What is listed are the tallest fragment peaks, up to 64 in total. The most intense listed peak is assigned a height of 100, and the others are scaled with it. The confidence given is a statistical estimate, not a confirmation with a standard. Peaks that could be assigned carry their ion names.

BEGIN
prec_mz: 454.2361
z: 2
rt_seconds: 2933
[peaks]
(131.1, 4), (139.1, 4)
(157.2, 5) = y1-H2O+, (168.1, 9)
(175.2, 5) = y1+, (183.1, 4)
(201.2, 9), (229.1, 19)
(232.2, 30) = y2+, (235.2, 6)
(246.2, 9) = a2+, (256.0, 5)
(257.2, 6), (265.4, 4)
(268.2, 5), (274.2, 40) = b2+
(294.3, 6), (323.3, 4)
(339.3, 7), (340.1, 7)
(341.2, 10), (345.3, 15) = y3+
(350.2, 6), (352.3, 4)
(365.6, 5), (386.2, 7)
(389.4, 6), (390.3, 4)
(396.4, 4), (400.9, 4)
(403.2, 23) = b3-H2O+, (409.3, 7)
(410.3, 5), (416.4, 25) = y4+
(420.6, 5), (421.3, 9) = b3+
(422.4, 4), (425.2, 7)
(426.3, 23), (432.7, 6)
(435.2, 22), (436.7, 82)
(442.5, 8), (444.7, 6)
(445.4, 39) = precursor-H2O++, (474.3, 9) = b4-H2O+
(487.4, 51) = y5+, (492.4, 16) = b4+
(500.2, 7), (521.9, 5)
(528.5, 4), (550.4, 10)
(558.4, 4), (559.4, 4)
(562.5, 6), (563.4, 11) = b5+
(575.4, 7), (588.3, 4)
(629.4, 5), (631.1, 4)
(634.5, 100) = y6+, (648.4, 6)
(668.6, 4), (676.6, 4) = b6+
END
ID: [Carbamidomethyl]-DTFAALGR - 0.45; else D[Carbamidomethyl]TFAALGR - 0.25
The doubt is over which residue is modified.
Precursor neutral mass: 906.458 Da

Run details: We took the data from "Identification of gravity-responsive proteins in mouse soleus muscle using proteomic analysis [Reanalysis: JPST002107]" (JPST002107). The sample comes from Mus musculus. The protease used was trypsin. Fragmentation by CID; spectra measured on LTQ Orbitrap Elite. Low-resolution MS/MS; allow 0.5 m/z on fragment masses.